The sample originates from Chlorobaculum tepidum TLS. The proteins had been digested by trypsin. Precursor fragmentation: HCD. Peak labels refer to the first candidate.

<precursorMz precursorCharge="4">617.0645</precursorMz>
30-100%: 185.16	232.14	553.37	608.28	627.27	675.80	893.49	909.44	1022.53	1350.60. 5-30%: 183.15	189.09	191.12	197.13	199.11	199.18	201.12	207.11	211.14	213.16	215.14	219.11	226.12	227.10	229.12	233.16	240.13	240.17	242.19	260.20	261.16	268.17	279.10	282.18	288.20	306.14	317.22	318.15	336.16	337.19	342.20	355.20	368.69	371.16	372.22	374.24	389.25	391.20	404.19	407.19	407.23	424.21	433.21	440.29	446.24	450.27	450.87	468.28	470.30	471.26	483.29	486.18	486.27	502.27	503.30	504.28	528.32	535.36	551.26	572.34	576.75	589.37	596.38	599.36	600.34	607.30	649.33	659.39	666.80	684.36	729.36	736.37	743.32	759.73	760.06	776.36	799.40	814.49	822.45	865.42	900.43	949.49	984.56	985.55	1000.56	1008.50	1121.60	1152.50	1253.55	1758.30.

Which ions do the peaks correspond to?
y2+ +GR at 232.14 | y4+ +GN[Deamidated] at 404.19 | y5+ +F at 551.26 | y6+ +G at 608.28 | y7+ +K at 736.37 | y7++ at 368.69 | y8+ +E at 865.42 | y8++ at 433.21 | y11+ +GDD at 1152.50 | y11++ at 576.75 | y12+ +T at 1253.55 | y12++ at 627.27 | y13+ +P at 1350.60 | y13++ at 675.80 | y13+++ at 450.87 | y18++ at 909.44 | y19+++ +K at 649.33 | y22+++ +FAL at 759.73 | b2+ +TS at 189.09 | b3+ +F at 336.16 | b4+ +A at 407.19 | y8-H2O++ at 424.21 | y13-H2O++ at 666.80 | y18-H2O++ at 900.43 | b3-H2O+ at 318.15 | b5-H2O+ at 502.27 | b10-H2O+ at 984.56 | b20-H2O++ at 1022.53 | internal LP-CO at 183.15 | internal FA-CO at 191.12 | internal PT at 199.11 | internal IS at 201.12 | internal LP at 211.14 | internal FA at 219.11 | internal LK at 242.19 | internal PGI at 268.17 | internal SFA at 306.14 | internal PGIS at 355.20 | internal PTGD at 371.16 | internal PGISL at 468.28 | internal PTGDD at 486.18 | y22+++ isotope at 760.06

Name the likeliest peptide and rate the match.
TSFALKPGISLPTGDDEKGFGN[Deamidated]GR - almost certain, 99%

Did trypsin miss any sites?
1, C-terminal to K18.

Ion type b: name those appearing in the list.
b2, b3 and b4.